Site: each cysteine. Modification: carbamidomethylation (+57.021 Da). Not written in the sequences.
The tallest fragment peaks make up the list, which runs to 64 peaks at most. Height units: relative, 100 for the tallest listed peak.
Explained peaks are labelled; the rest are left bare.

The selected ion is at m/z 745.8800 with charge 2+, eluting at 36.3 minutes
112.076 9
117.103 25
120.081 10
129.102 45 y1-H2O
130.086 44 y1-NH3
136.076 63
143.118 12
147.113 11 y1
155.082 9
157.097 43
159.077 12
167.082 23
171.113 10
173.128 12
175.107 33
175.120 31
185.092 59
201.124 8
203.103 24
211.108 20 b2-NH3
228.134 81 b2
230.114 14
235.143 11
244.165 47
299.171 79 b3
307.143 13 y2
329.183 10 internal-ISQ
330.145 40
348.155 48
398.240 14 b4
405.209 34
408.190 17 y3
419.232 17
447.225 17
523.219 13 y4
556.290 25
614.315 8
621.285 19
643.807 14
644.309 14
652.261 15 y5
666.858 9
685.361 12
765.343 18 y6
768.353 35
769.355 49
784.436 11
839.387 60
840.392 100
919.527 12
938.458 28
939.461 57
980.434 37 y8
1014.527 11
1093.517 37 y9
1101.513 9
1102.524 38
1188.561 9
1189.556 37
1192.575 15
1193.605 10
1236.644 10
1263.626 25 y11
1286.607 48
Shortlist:
1) VQAVISQLEDTCK	99%
Mods: only the fixed ones
Theoretical neutral mass: 1489.7446 Da
Precursor error: +0.5 ppm
Intensity explained: 28%
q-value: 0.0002
Precursor neutral mass: 1489.745 Da

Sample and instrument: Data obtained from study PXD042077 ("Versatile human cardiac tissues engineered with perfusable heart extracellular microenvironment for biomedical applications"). Sampled organism(s): Sus scrofa domesticus. Conditions of this sample: material: decellularized heart extracellular matrix hydrogel. Enzyme used for proteolysis: trypsin. MS2 spectra: HCD, acquired on Q Exactive HF.